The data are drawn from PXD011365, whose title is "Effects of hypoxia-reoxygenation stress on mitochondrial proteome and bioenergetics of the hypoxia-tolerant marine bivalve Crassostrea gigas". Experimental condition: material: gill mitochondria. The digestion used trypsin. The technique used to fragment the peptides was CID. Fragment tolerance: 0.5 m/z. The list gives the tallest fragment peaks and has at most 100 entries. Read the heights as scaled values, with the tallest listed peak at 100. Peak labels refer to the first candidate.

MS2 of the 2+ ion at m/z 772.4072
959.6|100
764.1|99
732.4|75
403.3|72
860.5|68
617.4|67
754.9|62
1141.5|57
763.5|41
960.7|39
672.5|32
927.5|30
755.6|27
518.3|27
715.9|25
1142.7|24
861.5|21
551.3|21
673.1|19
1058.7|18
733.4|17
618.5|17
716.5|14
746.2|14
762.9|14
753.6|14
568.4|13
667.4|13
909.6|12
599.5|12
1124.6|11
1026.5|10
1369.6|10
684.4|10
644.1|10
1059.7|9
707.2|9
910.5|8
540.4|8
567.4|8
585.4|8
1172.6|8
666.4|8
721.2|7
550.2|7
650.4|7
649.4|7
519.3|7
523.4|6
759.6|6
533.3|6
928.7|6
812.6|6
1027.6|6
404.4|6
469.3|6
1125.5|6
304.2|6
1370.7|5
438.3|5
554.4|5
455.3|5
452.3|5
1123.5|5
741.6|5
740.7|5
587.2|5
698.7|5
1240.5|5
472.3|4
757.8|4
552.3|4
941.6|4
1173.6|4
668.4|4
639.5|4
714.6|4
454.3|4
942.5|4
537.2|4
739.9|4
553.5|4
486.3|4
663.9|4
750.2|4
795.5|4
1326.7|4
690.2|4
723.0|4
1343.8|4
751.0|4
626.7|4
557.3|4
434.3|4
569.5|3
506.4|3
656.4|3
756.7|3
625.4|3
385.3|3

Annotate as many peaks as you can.
y2 +ER = 304.2; y3 +V = 403.3; y4 +D = 518.3; y5 +V = 617.4; y6 +D = 732.4; y7 +K = 860.5; y8 +V = 959.6; y9 +V = 1058.7; y10 +N = 1172.6; y11^2 +N = 644.1; y12 +G = 1343.8; y12^2 = 672.5; y13^2 +S = 715.9; b5 = 486.3; b6 +V = 585.4; b7 +V = 684.4; b8 +K = 812.6; b9 +D = 927.5; b10 +V = 1026.5; b11 +D = 1141.5; y3-H2O = 385.3; y8-H2O = 941.6; y12-NH3 = 1326.7; b5-NH3 = 469.3; b6-H2O = 567.4; b6-NH3 = 568.4; b7-H2O = 666.4; b7-NH3 = 667.4; b8-NH3 = 795.5; b9-H2O = 909.6; b11-NH3 = 1124.6; a6 = 557.3; a7 = 656.4; precursor-H2O^2 = 763.5; y3 13C = 404.4; y4 13C = 519.3; b6-NH3 13C = 569.5; y5 13C = 618.5; b7-NH3 13C = 668.4; y6 13C = 733.4; y7 13C = 861.5; b9 13C = 928.7; y8 13C = 960.7; b10 13C = 1027.6; y9 13C = 1059.7; b11-NH3 13C = 1125.5; b11 13C = 1142.7; y10 13C = 1173.6

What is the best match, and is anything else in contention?
LSGNNVVKDVDVER, probability 99%

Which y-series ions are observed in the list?
y2, y3, y4, y5, y6, y7, y8, y9, y10, y11, y12 and y13.